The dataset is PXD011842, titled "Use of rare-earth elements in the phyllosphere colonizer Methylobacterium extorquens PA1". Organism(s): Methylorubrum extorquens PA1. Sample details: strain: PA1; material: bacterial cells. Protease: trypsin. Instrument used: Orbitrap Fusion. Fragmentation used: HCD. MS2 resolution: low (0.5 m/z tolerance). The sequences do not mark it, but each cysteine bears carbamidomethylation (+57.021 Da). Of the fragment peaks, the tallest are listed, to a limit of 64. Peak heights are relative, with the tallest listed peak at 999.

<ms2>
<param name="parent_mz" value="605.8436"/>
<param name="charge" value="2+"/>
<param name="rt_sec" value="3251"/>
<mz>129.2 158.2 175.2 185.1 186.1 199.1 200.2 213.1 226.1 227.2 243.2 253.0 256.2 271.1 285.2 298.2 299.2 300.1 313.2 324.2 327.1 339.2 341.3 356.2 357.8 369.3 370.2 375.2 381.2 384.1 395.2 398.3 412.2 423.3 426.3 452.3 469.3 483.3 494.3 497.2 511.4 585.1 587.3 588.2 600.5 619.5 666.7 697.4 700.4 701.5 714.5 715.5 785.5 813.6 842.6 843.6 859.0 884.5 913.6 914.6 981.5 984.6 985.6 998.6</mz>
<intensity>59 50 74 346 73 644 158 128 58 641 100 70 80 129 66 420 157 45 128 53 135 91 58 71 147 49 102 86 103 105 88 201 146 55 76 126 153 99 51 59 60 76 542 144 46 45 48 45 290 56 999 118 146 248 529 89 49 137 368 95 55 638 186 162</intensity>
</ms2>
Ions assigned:
| m/z | ion |
|---|---|
| 175.2 | y(1) |
| 375.2 | y(3) |
| 587.3 | y(5) |
| 700.4 | y(6) |
| 813.6 | y(7) |
| 884.5 | y(8) |
| 998.6 | y(9) |
| 213.1 | b(2) |
| 327.1 | b(3) |
| 398.3 | b(4) |
| 511.4 | b(5) |
| 158.2 | y(1)-NH3 |
| 285.2 | y(5)-H2O^2 |
| 981.5 | y(9)-NH3 |
| 381.2 | b(4)-NH3 |
| 494.3 | b(5)-NH3 |
| 185.1 | a(2) |
| 370.2 | a(4) |
| 588.2 | y(5) M+1 |
| 701.5 | y(6) M+1 |
Assignment: IVNALLPDAER [very high, 99%]
Calculated mass: 1209.6717 Da
Precursor mass error: +0.8 ppm
Intensity explained: 28%
Bond coverage: 7 of 10
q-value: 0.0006
Protein match: Ubiquinone biosynthesis protein, putative 2-polyprenylphenol 6-hydroxylase (ubiB, A0A2N9ALX5)
Location: 181-191
Protein's organism: Methylorubrum extorquens
Measured neutral mass: 1209.673 Da